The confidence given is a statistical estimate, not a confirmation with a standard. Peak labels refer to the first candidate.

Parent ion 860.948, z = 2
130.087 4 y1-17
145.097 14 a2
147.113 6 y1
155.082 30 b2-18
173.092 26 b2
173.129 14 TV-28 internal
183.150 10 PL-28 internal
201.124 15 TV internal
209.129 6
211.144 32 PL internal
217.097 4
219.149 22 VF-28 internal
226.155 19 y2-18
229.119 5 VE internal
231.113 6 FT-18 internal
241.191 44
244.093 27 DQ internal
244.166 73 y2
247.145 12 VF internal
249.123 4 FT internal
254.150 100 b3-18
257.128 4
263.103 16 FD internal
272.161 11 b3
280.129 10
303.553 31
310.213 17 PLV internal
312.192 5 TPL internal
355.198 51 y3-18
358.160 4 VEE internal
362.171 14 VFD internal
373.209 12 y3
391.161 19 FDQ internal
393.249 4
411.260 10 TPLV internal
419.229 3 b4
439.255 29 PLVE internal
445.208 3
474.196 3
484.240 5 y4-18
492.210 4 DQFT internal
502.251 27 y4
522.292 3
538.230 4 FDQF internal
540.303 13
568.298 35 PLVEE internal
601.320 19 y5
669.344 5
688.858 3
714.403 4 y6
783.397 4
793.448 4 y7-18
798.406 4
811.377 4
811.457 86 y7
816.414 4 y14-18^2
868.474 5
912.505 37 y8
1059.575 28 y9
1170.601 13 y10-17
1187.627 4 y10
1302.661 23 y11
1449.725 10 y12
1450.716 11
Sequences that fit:
1. ATVFDQFTPLVEEPK, 0.99
Modifications: none; Formula: C80H121N17O25; Calculated monoisotopic mass: 1719.8720 Da; Matched intensity: 85%; Cleavages seen: 13 of 14; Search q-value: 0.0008; Neutral mass: 1719.881 Da; Residues the ladder does not order: A1-T2

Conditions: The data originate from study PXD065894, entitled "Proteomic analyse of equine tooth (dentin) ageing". Source species: Equus caballus. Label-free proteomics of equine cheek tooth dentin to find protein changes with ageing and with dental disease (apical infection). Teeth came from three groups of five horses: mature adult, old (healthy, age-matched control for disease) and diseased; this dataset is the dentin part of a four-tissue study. Recorded for this sample: material: dentin. For digestion, trypsin was used. Data were collected on Q Exactive HF.